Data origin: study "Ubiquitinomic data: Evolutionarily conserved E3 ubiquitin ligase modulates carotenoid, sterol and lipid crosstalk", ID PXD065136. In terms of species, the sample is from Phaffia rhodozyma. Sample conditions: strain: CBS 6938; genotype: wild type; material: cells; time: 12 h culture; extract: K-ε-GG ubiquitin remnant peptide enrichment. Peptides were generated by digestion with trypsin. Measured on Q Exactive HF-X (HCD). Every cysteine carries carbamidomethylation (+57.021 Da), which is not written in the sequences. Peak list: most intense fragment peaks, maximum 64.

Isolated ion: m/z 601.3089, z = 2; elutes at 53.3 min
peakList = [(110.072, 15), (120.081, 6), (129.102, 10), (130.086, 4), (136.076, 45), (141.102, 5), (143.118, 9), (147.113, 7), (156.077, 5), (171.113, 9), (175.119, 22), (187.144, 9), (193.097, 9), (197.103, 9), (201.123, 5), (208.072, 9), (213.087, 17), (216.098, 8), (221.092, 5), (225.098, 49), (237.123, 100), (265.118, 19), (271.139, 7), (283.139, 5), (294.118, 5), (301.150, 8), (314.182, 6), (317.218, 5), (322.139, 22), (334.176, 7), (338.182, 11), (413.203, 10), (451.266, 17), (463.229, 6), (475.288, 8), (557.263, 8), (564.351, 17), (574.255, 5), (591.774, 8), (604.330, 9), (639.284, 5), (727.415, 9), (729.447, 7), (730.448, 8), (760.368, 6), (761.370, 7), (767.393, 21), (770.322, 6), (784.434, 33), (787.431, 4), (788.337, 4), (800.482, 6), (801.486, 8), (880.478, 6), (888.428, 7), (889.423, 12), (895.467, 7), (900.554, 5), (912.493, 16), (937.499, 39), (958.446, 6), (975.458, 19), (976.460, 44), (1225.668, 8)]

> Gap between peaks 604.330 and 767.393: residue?
The interval measures 163.063 and matches tyrosine (Y), residue mass 163.063.

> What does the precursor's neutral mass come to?
By the relation M = (m/z − 1.00728) × 2, M is 1200.603 Da.

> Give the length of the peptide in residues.
The peptide is 11 residues long.

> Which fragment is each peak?
a2: 237.123
imm Y: 136.076
y9: 937.499
b3: 322.139
y7: 767.393
b2: 265.118
y1-H2O: 129.102
y6: 604.330
y5: 475.288
int(YGL): 334.176
y1: 147.113
y8: 880.478
y3: 317.218
y1-NH3: 130.086

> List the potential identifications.
TYGLYESAAVK
Certainty: confident, 99%

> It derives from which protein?
T-complex protein 1 subunit gamma (A0A0F7SS36), residues 494 to 504.

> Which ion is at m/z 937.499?
The ion at m/z 937.499 is y9, corresponding to the last 9 residues (GLYESAAVK), charge 1+.

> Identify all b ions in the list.
b2 and b3.

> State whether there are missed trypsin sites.
There are none.